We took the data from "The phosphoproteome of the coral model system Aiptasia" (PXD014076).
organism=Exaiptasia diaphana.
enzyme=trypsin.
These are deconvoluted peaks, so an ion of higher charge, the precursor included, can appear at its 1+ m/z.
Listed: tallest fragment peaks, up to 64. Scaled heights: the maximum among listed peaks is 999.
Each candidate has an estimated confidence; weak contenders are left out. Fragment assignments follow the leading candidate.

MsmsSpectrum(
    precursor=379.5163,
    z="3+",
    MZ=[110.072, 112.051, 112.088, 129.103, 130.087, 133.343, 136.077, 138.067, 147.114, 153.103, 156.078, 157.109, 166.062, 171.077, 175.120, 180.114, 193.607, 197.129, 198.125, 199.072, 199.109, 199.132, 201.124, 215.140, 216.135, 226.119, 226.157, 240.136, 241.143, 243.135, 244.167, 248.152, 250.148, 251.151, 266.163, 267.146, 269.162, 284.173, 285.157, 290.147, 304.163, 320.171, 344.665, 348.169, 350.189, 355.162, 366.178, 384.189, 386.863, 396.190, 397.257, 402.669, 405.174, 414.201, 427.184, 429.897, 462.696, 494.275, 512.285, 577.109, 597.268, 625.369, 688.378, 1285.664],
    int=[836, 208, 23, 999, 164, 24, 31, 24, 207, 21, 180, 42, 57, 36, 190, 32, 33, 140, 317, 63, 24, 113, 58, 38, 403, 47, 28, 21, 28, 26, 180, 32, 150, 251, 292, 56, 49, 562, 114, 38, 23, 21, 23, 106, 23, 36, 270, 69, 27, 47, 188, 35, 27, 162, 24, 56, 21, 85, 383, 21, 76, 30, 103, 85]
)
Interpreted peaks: 147.11 (y1 +K) | 284.17 (y2 +H) | 397.26 (y3 +L) | 199.13 (y3 2+) | 512.29 (y4 +D) | 625.37 (y5 +I) | 216.14 (b2 +SK) | 129.10 (y1-H2O) | 130.09 (y1-NH3) | 266.16 (y2-H2O) | 267.15 (y2-NH3) | 494.28 (y4-H2O) | 198.13 (b2-H2O) | 199.11 (b2-NH3) | 285.16 (b3-H3PO4) | 414.20 (b4-H3PO4) | 215.14 (int. EI-CO) | 243.14 (int. EI) | 251.15 (int. LH) | 366.18 (int. DLH) | 110.07 (imm(H))
Possible peptides:
* SKS[+79.9663]EIDLHK, probability 0.85
* S[+79.9663]KSEIDLHK, probability 0.15
Bond coverage: 6 of 8
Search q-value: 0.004
Source protein: Uncharacterized protein (A0A913YB80)
Species: Exaiptasia diaphana
Measured neutral mass: 1135.527 Da